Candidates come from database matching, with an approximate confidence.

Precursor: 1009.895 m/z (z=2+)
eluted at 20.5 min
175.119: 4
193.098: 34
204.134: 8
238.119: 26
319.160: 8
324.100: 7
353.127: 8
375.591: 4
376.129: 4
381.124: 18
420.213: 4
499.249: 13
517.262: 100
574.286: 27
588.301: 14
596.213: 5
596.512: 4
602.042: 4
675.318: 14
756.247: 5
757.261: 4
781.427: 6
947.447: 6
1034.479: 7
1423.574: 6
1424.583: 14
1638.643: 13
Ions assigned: 193.098 a1, 204.134 y2, 319.160 y3, 353.127 a2, 376.129 int C[Carbamidomethyl]SQ, 381.124 b2, 420.213 y4, 499.249 y5-H2O, 517.262 y5, 588.301 y6, 596.213 b4, 675.318 y7, 756.247 b5, 947.447 y10, 1034.479 y11, 1423.574 y14, 1638.643 y16
What it could be:
* [Carbamidomethyl]-YC[Carbamidomethyl]SQC[Carbamidomethyl]NDSGSQSAPTDGK [0.85]
Modifications: carbamidomethylation on the N-terminus, carbamidomethylation on C2 and carbamidomethylation on C5 | Calculated mass: 2017.7742 Da | Intensity explained: 73% | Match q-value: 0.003 | From protein: VSP (GL50803_0041472, A8BBQ0) | Location: 47-64 | Taxon: Giardia intestinalis | Order not shown by the fragments: Y1-C2, S3-Q4, N6-D7, G9-Q11, G17-K18

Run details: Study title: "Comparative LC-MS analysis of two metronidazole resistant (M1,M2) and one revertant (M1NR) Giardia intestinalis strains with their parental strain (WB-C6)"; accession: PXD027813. Sample: Giardia lamblia ATCC 50803. Sample details: material: trophozoite cells; medium: TYI-S-33; strain: WB-C6; genotype: parental, metronidazole sensitive. Protease: trypsin. Note that the data were acquired on Q Exactive Plus with HCD fragmentation.